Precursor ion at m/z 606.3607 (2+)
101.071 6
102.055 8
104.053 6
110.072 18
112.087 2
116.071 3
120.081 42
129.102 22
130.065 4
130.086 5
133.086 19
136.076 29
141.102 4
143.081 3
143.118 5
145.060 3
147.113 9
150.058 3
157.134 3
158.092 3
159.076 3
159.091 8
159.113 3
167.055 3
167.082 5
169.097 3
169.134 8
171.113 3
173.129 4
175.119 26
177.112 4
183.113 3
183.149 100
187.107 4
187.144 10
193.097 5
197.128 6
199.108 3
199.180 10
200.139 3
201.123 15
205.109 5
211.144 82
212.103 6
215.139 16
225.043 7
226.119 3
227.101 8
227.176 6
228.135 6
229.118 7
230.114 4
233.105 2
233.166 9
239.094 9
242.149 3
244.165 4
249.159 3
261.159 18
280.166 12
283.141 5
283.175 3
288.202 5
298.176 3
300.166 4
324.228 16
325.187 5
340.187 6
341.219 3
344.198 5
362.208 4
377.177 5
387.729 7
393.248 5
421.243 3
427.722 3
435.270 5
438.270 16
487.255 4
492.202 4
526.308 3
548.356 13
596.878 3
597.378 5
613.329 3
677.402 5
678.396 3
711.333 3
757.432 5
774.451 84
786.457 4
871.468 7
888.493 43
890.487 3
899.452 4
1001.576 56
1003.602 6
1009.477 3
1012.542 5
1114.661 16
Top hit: PLLNPELFLR
P(correct): 99%
Modified residues: none | Explained intensity: 61% | Precursor neutral mass: 1210.707 Da
Peaks accounted for:
a(2) 183.149
y(6) 774.451
b(2) 211.144
y(8) 1001.576
y(7) 888.493
immonium F 120.081
y(1) 175.119
int(LF) 261.159
b(4) 438.270
y(9) 1114.661
b(3) 324.228
y(4) 548.356
int(LL-CO) 199.180
int(LF-CO) 233.166
int(PE) 227.101
immonium E 102.055
y(7)-NH3 871.468
y(6)²⁺ 387.729
int(LL) 227.176
int(PEL) 340.187
int(NP) 212.103
int(LN) 228.135
y(5) 677.402
y(2) 288.202
int(LNP) 325.187
y(3) 435.270
int(PELF) 487.255
int(LLN) 341.219
y(1)-NH3 158.092
int(LN-CO) 200.139
int(PE-CO) 199.108
b(4)-NH3 421.243
immonium R-NH3 112.087

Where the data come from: In terms of species, the sample is from Drosophila melanogaster. The sample was digested using trypsin. Data were collected with HCD fragmentation on Q Exactive.